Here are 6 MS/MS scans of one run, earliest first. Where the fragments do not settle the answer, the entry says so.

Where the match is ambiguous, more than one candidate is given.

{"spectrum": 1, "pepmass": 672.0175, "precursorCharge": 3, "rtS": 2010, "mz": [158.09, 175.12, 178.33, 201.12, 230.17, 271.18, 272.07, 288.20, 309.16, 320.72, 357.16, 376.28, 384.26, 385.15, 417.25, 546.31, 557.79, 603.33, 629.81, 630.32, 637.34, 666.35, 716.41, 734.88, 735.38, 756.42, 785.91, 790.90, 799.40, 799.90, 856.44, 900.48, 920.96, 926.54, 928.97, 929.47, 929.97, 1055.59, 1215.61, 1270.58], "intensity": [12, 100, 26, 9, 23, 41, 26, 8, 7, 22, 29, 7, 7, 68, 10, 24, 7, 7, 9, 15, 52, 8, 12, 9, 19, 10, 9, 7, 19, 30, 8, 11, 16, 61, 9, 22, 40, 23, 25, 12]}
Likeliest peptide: (tmt)-STQPGREEGSPLELER [0.85]; else something unlisted [0.15]
Modified residues: a TMT 6/10/11-plex tag on the N-terminus | Chemical formula: C81[13C]4H141N24[15N]O31 | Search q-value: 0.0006 | Observed mass: 2013.031 Da
Labelled peaks: 175.12: y1+ +R, 417.25: y3+ +LE, 756.42: y6+ +PLE, 900.48: y8+ +GS, 546.31: b3+ +(tmt)-STQ, 557.79: b8++, 629.81: b10++ +GS, 734.88: b12++ +PL, 799.40: b13++ +E, 158.09: y1-NH3+, 666.35: prec-NH3+++, 230.17: tag ion, 799.90: b13++ isotope

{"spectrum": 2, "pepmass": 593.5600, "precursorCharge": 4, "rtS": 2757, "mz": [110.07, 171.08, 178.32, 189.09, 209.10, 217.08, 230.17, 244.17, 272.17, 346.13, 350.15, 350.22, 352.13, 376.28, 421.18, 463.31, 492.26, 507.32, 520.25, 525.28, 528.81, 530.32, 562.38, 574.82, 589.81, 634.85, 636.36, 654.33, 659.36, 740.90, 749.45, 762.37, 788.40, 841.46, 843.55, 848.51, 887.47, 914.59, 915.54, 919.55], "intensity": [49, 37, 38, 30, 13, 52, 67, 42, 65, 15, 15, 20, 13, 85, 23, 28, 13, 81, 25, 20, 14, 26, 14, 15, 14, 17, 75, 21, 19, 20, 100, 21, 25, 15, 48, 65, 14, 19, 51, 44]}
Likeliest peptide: TDEEGK(tmt)DVPDHAVLEMK(tmt) [0.99]
Modified residues: a TMT 6/10/11-plex tag on K6 and a TMT 6/10/11-plex tag on K17 | Chemical formula: C96[13C]8H169N23[15N]2O35S | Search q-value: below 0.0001 | Observed mass: 2370.211 Da
Labelled peaks: 376.28: y1+ +K(tmt), 507.32: y2+ +M, 636.36: y3+ +E, 749.45: y4+ +L, 848.51: y5+ +V, 919.55: y6+ +A, 528.81: y7++ +H, 634.85: y9++ +PD, 217.08: b2+ +TD, 346.13: b3+ +E, 762.37: b12++, 189.09: a2+, 209.10: internal HA, 350.15: internal PDH, 421.18: internal PDHA, 520.25: internal PDHAV, 530.32: internal GK(tmt)D, 659.36: internal EGK(tmt)D, 110.07: Imm-H, 230.17: tag ion

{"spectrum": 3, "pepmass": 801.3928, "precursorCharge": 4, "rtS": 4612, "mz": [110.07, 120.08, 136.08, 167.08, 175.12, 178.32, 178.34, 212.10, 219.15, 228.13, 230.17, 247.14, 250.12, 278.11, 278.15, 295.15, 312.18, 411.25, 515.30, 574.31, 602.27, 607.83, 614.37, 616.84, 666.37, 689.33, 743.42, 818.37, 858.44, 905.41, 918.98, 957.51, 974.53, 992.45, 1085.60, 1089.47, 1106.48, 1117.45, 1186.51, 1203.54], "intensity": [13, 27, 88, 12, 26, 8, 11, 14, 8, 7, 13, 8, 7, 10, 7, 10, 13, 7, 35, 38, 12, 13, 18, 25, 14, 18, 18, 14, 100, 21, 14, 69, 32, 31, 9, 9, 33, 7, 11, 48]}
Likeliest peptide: GLDVEDVK(tmt)FVINYDYPNSSEDYVHR [0.99]
Modified residues: a TMT 6/10/11-plex tag on K8 | Chemical formula: C141[13C]4H213N34[15N]O47 | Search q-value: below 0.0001 | Observed mass: 3201.542 Da
Labelled peaks: 175.12: y1+ +R, 312.18: y2+ +H, 411.25: y3+ +V, 574.31: y4+ +Y, 689.33: y5+ +D, 818.37: y6+ +E, 905.41: y7+ +S, 992.45: y8+ +S, 1106.48: y9+ +N, 1203.54: y10+ +P, 602.27: y10++, 1085.60: b8+, 616.84: b9++ +F, 666.37: b10++ +V, 918.98: b14++, 295.15: y2-NH3+, 1089.47: y9-NH3+, 1186.51: y10-NH3+, 607.83: b9-H2O++, 212.10: internal PN, 219.15: internal FV-CO, 228.13: internal IN, 247.14: internal FV, 250.12: internal NY-CO, 278.11: internal NY, 110.07: Imm-H, 120.08: Imm-F, 136.08: Imm-Y, 230.17: tag ion

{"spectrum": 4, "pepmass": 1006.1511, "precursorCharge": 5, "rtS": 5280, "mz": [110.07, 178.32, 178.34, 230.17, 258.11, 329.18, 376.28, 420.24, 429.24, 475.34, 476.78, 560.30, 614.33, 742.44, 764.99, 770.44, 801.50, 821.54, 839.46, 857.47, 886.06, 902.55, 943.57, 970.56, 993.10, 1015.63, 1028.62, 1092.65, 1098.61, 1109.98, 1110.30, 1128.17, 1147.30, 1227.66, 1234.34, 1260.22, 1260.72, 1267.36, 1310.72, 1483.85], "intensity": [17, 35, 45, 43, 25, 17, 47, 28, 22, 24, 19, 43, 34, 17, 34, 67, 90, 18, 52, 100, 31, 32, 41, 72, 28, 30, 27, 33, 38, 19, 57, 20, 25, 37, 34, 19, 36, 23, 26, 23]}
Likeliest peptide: (tmt)-WSGPLSLQEVDEQPQHPLHVTYAGAAVDELGK(tmt)VLTPTQVK(tmt) via the M+1 peak [0.98]
Modified residues: a TMT 6/10/11-plex tag on the N-terminus, a TMT 6/10/11-plex tag on K32 and a TMT 6/10/11-plex tag on K40 | Chemical formula: C219[13C]12H365N54[15N]3O67 | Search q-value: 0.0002 | Observed mass: 5025.719 Da (M+1 peak)
Labelled peaks: 376.28: y1+ +K(tmt), 475.34: y2+ +V, 801.50: y5+ +PTQ, 902.55: y6+ +T, 1015.63: y7+ +L, 764.99: y10++ +GK(tmt)V, 821.54: y11++ +L, 886.06: y12++ +E, 943.57: y13++ +D, 993.10: y14++ +V, 1028.62: y15++ +A, 1092.65: y17++ +GA, 1128.17: y18++ +A, 1260.22: y20++ +TY, 560.30: b3+ +(tmt)-WSG, 770.44: b5+ +PL, 857.47: b6+ +S, 970.56: b7+ +L, 1098.61: b8+ +Q, 1227.66: b9+ +E, 839.46: b6-H2O+, 742.44: a5+, 258.11: internal QE, 329.18: internal SLQ, 110.07: Imm-H, 230.17: tag ion, 1260.72: y20++ isotope

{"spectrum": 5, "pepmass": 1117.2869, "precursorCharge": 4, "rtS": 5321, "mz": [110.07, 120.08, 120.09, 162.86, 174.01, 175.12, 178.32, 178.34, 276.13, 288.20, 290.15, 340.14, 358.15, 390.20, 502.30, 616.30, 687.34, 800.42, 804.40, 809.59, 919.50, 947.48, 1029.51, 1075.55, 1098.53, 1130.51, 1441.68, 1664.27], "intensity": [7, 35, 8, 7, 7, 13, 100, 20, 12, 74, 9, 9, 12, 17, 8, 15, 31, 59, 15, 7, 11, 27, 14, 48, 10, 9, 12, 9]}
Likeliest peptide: (tmt)-C(cam)PEALFQPSFLGM(ox)ESC(cam)GIHETTFNSIMK(tmt)C(cam)DVDIR via the M+2 peak [0.50]; else (tmt)-C(cam)PEALFQPSFLGMESC(cam)GIHETTFNSIM(ox)K(tmt)C(cam)DVDIR via the M+2 peak [0.30]; else (tmt)-C(cam)PEALFQPC(cam)FLGM(ox)ESC(cam)GIHETTFNSIMK(tmt)SDVDIR via the M+2 peak [0.10]
Observed mass: 4465.118 Da (M+2 peak)
Labelled peaks (first sequence): 175.12: y1+ +R, 288.20: y2+ +I, 502.30: y4+ +VD, 1029.51: y15++, 390.20: b1+ +(tmt)-C(cam), 616.30: b3+ +PE, 687.34: b4+ +A, 800.42: b5+ +L, 947.48: b6+ +F, 1075.55: b7+ +Q, 919.50: a6+, 276.13: internal FQ, 110.07: Imm-H, 120.08: Imm-F

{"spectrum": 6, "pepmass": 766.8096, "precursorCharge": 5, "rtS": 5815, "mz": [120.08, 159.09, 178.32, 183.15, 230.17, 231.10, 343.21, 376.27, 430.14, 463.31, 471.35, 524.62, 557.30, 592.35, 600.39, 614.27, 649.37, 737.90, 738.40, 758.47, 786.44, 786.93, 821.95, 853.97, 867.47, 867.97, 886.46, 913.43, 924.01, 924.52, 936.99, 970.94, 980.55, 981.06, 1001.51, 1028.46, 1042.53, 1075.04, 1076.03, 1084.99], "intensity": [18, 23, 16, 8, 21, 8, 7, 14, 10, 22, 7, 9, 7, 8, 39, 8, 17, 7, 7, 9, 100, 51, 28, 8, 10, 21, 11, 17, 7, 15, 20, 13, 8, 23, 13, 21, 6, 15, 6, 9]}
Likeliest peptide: K(tmt)LEWPLTEVAEGVFETEAPGGYK(tmt)FYLQNR [0.85]; else (tmt)-KLEWPLTEVAEGVFETEAPGGYK(tmt)FYLQNR [0.05]
Modified residues: a TMT 6/10/11-plex tag on K1 and a TMT 6/10/11-plex tag on K23 | Chemical formula: C173[13C]8H271N39[15N]2O50 | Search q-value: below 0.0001 | Observed mass: 3829.012 Da
Labelled peaks (first sequence): 737.90: y10++, 524.62: y11+++ +P, 821.95: y12++ +A, 886.46: y13++ +E, 936.99: y14++ +T, 1001.51: y15++ +E, 1075.04: y16++ +F, 471.35: b2+ +K(tmt)L, 600.39: b3+ +E, 231.10: internal TE, 120.08: Imm-F, 159.09: Imm-W, 230.17: tag ion, 738.40: y10++ isotope

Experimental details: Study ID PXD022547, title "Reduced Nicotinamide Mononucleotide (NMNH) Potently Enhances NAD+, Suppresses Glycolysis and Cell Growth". The sample comes from Homo sapiens. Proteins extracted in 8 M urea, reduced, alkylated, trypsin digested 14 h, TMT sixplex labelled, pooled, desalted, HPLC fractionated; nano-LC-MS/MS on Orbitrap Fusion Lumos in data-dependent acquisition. Sample details: material: cultured cells. Peptides were produced with trypsin as the protease. Peptides were fragmented with HCD and the spectra were recorded on Orbitrap Fusion Lumos.